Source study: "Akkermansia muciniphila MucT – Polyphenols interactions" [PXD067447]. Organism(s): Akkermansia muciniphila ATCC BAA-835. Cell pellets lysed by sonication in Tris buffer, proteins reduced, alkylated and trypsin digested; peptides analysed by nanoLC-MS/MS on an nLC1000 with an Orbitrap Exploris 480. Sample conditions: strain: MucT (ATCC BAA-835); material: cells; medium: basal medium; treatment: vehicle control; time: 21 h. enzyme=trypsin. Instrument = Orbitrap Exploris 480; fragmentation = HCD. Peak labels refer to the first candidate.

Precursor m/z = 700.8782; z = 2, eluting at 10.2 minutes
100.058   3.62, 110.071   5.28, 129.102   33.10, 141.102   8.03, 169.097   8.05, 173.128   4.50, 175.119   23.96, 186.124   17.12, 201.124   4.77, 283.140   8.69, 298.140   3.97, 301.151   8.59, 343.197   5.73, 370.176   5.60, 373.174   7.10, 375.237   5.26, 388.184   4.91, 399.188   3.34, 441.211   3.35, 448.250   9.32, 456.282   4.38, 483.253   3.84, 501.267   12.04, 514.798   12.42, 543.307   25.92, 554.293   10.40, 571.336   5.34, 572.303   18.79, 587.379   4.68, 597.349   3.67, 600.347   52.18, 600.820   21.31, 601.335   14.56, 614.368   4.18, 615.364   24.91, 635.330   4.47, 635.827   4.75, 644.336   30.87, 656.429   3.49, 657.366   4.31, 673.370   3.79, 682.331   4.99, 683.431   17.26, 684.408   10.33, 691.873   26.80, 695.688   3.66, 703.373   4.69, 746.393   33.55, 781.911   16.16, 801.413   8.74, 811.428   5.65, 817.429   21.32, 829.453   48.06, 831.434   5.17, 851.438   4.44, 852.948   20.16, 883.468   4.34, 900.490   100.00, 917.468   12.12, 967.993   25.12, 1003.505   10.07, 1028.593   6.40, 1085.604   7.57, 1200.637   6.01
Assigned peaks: 175.119 = y1, 375.237 = y3, 600.347 = y5, 829.453 = y7, 900.490 = y8, 1028.593 = y9, 514.798 = y9^2, 1085.604 = y10, 543.307 = y10^2, 1200.637 = y11, 600.820 = y11^2, 644.336 = y12^2, 201.124 = b2, 373.174 = b4, 501.267 = b5, 572.303 = b6, 801.413 = b8, 883.468 = y8-NH3, 635.330 = y12-H2O^2, 635.827 = y12-NH3^2, 298.140 = b3-H2O, 483.253 = b5-H2O, 554.293 = b6-H2O, 173.128 = a2, 691.873 = precursor-H2O^2, 186.124 = internal-GK, 301.151 = internal-DGK, 388.184 = internal-SDGK
What it could be:
1) LSDGKAQTPQSIR	99%
Mods: none | Theoretical neutral mass: 1399.7419 Da | Mass error: -0.1 ppm | Intensity explained: 57% | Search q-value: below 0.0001 | Neutral mass: 1399.742 Da | Residues whose order the peaks leave open: Q7-T8, P9-Q10, S11-I12